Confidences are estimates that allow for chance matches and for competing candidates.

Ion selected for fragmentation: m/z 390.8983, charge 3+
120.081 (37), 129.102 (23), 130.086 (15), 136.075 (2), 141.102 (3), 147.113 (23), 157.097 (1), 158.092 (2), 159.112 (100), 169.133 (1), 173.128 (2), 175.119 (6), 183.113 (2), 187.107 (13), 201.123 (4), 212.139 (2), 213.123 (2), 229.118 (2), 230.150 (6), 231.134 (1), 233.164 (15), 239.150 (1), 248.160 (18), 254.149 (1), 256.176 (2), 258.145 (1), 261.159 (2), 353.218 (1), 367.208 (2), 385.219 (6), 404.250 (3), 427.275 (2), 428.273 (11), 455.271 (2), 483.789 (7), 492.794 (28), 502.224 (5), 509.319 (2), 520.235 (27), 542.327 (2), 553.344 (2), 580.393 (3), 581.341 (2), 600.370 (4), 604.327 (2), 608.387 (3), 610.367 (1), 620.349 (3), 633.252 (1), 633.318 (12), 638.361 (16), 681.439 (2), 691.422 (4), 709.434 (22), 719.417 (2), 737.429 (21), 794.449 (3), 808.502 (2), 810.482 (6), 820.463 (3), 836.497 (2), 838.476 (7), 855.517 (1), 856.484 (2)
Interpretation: SVEVRPVGVTK - 99%
Modifications: none
Calculated mass: 1169.6768 Da
Error: -3.2 ppm
Observed mass: 1169.673 Da
Order not shown by the fragments: V4-R5, P6-V7, G8-V9
Marked peaks: 129.10 = y1-H2O | 130.09 = y1-NH3 | 147.11 = y1 | 157.10 = internal VG | 159.11 = a2 | 173.13 = internal VT-CO | 183.11 = internal VT-H2O | 187.11 = b2 | 201.12 = internal VT | 229.12 = internal VE | 230.15 = y2-H2O | 231.13 = y2-NH3 | 248.16 = y2 | 254.15 = internal PVG | 256.18 = internal VR | 258.15 = internal GVT | 353.22 = internal PVGV | 367.21 = internal EVR-H2O | 385.22 = internal EVR | 404.25 = y4 | 428.27 = y8++ | 483.79 = y9-H2O++ | 492.79 = y9++ | 542.33 = y10++ | 600.37 = y6

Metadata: The sample was sourced from Marchantia polymorpha. Cleavage enzyme: trypsin. Which instrument and fragmentation? Orbitrap Exploris 480 and HCD.